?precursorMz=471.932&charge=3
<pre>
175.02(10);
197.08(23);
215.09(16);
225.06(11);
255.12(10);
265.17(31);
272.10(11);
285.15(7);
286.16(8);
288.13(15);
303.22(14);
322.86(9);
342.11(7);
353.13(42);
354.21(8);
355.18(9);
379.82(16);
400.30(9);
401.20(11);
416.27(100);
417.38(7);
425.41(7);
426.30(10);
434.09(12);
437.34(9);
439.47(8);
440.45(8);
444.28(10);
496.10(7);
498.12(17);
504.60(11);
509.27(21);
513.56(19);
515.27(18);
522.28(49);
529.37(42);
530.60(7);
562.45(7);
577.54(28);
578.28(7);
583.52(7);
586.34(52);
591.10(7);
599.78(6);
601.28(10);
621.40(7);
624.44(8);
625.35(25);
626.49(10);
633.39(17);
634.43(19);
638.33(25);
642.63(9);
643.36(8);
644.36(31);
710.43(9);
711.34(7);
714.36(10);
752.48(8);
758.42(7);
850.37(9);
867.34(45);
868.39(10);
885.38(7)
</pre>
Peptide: ELQRENDLLRK, very strong
PTMs: none | Elemental formula: C59H104N20O20 | Explained intensity: 57% | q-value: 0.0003 | Neutral mass: 1412.774 Da | Stretches of unproven order: E1-L2, R10-K11
Marked peaks:
303.22	y2
416.27	y3
529.37	y4
265.17	y4^2
644.36	y5
322.86	y5^2
758.42	y6
379.82	y6^2
444.28	y7^2
522.28	y8^2
586.34	y9^2
885.38	b7
285.15	y2-H2O
286.16	y2-NH3
225.06	b2-H2O
353.13	b3-H2O
509.27	b4-H2O
638.33	b5-H2O
867.34	b7-H2O
625.35	b10-H2O^2
215.09	a2
417.38	y3+i
868.39	b7-H2O+i

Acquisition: Organisms in this study: Mus musculus and Rattus norvegicus. The sample: material: brain membrane fraction; treatment: affinity purification with anti-NRX1A; method: Orbitrap Elite, CID top10. The enzyme used for digestion was trypsin. MS2 resolution: low (0.5 m/z tolerance).